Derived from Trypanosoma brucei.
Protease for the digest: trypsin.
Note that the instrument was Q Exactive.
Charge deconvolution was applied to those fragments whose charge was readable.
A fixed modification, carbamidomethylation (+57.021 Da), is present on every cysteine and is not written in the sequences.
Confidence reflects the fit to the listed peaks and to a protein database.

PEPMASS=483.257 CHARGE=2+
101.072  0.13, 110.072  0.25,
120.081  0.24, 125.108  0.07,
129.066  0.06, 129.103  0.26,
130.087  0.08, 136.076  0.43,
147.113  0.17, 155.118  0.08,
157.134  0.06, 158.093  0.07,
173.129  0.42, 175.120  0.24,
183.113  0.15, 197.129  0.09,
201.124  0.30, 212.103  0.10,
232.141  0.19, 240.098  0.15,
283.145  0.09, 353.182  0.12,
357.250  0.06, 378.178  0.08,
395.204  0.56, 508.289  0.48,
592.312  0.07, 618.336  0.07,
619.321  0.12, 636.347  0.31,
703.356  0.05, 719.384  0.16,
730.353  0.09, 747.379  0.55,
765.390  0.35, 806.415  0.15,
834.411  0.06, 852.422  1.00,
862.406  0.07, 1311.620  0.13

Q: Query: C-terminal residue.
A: The residue is arginine (R).

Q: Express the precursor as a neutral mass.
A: Multiplying (m/z − 1.00728) by 2 gives a neutral mass of 964.499 Da.

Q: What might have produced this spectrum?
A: LST[Formyl]QLYGR 90%

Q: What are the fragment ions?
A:
y7	852.422
y3	395.204
y6-H2O	747.379
y4	508.289
imm(Y)	136.076
a2	173.129
y6	765.390
y5	636.347
b2	201.124
y1	175.120
y2	232.141
b2-H2O	183.113
imm(Q)	101.072
y5-NH3	619.321
y3-NH3	378.178
y1-NH3	158.093
y7-H2O	834.411

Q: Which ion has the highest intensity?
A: The m/z 852.422 peak is y7, meaning the last 7 residues (STQLYGR), charge 1+.

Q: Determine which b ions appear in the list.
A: b2.